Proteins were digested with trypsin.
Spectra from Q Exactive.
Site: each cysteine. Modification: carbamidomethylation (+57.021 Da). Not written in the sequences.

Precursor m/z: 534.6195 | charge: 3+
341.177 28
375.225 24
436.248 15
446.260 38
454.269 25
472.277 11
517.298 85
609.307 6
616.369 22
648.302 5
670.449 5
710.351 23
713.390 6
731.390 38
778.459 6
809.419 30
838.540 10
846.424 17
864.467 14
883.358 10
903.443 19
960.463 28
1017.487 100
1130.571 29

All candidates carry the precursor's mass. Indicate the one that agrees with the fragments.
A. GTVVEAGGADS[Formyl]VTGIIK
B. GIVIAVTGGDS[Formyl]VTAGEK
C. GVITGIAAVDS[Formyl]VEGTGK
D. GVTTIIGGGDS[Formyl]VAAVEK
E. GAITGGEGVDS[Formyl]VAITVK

GVTTIIGGGDS[Formyl]VAAVEK, option D. Matched b and y ions: 0 for A, 0 for B, 0 for C, 11 for D and 0 for E.

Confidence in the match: 0.90
Fragment matches: [(375.225, "y3"), (446.260, "y4"), (517.298, "y5"), (616.369, "y6"), (731.390, "y7"), (846.424, "y8"), (903.443, "y9"), (960.463, "y10"), (1017.487, "y11"), (1130.571, "y12"), (472.277, "b5"), (713.390, "y7-H2O"), (341.177, "b4-H2O"), (454.269, "b5-H2O")]